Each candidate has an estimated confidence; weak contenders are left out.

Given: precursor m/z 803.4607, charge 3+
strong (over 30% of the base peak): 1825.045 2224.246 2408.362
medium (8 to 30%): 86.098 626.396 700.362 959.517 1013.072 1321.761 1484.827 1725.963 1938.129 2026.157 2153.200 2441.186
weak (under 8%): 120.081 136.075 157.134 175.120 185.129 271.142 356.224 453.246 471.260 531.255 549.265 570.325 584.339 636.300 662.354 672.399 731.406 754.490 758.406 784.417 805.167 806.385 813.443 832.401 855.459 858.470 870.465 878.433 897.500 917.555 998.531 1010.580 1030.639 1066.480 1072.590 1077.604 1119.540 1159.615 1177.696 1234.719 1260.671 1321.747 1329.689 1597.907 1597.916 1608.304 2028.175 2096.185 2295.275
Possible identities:
#1 IAAGASLVQLYSGFIYKGPALIR	70%
#2 IAAGASLVQIYSGFIYKGPALIR	30%
The I/L forms fit the peaks equally well.
Observed mass: 2407.360 Da
Fragment assignments (best match): 86.098 imm. L/I | 120.081 imm. F | 136.075 imm. Y | 157.134 a2 | 175.120 y1 | 185.129 b2 | 453.246 b6-H2O | 471.260 b6 | 584.339 b7 | 626.396 y6 | 754.490 y7 | 917.555 y8 | 1013.072 y18^2+ | 1030.639 y9 | 1177.696 y10 | 1234.719 y11 | 1321.761 y12 | 1484.827 y13 | 1597.907 y14 | 1725.963 y15 | 1825.045 y16 | 1938.129 y17 | 2096.185 y19 | 2153.200 y20 | 2224.246 y21 | 2295.275 y22 | 2408.362 precursor

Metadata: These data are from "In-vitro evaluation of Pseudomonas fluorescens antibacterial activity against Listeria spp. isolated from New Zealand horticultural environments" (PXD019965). Species: Pseudomonas fluorescens. Recorded for this sample: material: cells; medium: BHI broth; time: 24 h growth; extract: whole-cell lysate, tryptic digest. Digestion of the proteins employed trypsin. Recorded on TripleTOF 6600.